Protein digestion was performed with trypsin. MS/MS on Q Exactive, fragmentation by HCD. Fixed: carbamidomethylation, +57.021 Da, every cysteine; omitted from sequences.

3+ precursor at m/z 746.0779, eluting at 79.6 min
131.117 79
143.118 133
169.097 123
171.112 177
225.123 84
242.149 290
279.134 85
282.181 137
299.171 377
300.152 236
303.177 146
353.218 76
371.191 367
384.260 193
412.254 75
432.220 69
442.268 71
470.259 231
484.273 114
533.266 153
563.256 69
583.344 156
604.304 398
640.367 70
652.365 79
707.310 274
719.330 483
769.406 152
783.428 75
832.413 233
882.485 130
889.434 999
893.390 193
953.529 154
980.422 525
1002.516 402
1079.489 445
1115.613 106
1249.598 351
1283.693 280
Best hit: AVEAVLGEIAPAIIGIDATEQR
Confidence: secure, 99%
Not ruled out: none
Modifications: none
Formula: C98H166N26O33
Precursor error: +0.4 ppm
Intensity explained: 61%
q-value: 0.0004
Interpreted peaks: 303.18 y2; 432.22 y3; 533.27 y4; 604.30 y5; 719.33 y6; 832.41 y7; 889.43 y8; 1002.52 y9; 1283.69 y12; 171.11 b2; 300.15 b3; 371.19 b4; 470.26 b5; 583.34 b6; 640.37 b7; 769.41 b8; 882.49 b9; 953.53 b10; 143.12 a2; 442.27 a5; 169.10 int AP; 282.18 int IAP; 353.22 int IAPA
Probable co-eluting peptide: LQGIVSWGSGCAQK (2+, m/z 745.87): 242.15 b2; 299.17 b3; 412.25 b4; 563.26 y5; 707.31 y7; 893.39 y8; 980.42 y9; 1079.49 y10; 1249.60 y12